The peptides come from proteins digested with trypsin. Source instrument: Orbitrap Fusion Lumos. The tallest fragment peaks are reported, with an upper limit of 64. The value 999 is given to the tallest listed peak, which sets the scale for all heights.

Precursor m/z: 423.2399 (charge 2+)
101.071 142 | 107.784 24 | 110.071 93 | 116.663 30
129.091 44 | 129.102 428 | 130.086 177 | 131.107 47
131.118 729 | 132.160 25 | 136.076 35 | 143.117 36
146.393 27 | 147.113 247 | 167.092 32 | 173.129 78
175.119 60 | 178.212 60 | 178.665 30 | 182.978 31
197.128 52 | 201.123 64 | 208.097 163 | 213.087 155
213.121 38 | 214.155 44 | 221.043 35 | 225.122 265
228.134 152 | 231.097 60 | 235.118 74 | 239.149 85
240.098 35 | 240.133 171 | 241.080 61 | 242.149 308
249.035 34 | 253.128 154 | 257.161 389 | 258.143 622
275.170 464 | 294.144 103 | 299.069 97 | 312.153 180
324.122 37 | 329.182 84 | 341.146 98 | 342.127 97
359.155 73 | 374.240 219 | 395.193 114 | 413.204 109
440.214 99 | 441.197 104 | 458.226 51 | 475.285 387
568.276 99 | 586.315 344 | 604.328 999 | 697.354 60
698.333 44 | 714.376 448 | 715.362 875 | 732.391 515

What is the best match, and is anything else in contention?
1. LQETVQK: 0.99

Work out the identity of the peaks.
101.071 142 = immonium Q | 107.784 24 = n/a | 110.071 93 = n/a | 116.663 30 = n/a
129.091 44 = n/a | 129.102 428 = y1-H2O | 130.086 177 = y1-NH3 | 131.107 47 = n/a
131.118 729 = n/a | 132.160 25 = n/a | 136.076 35 = n/a | 143.117 36 = n/a
146.393 27 = n/a | 147.113 247 = y1 | 167.092 32 = n/a | 173.129 78 = internal-TV-CO
175.119 60 = n/a | 178.212 60 = n/a | 178.665 30 = n/a | 182.978 31 = n/a
197.128 52 = n/a | 201.123 64 = internal-TV | 208.097 163 = n/a | 213.087 155 = internal-ET-H2O
213.121 38 = n/a | 214.155 44 = a2 | 221.043 35 = n/a | 225.122 265 = b2-NH3
228.134 152 = internal-VQ | 231.097 60 = internal-ET | 235.118 74 = n/a | 239.149 85 = n/a
240.098 35 = n/a | 240.133 171 = n/a | 241.080 61 = n/a | 242.149 308 = b2
249.035 34 = n/a | 253.128 154 = n/a | 257.161 389 = y2-H2O | 258.143 622 = y2-NH3
275.170 464 = y2 | 294.144 103 = n/a | 299.069 97 = n/a | 312.153 180 = n/a
324.122 37 = n/a | 329.182 84 = internal-TVQ | 341.146 98 = internal-QET-H2O | 342.127 97 = n/a
359.155 73 = internal-QET | 374.240 219 = y3 | 395.193 114 = n/a | 413.204 109 = n/a
440.214 99 = n/a | 441.197 104 = n/a | 458.226 51 = internal-QETV | 475.285 387 = y4
568.276 99 = n/a | 586.315 344 = y5-H2O | 604.328 999 = y5 | 697.354 60 = n/a
698.333 44 = n/a | 714.376 448 = y6-H2O | 715.362 875 = y6-NH3 | 732.391 515 = y6

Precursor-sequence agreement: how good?
That is an error of -0.2 ppm, since the calculated m/z is 423.2400.

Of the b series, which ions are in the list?
b2.

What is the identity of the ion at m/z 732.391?
The peak at m/z 732.391 is the ion y6, which here means the last 6 residues (QETVQK), charge 1+.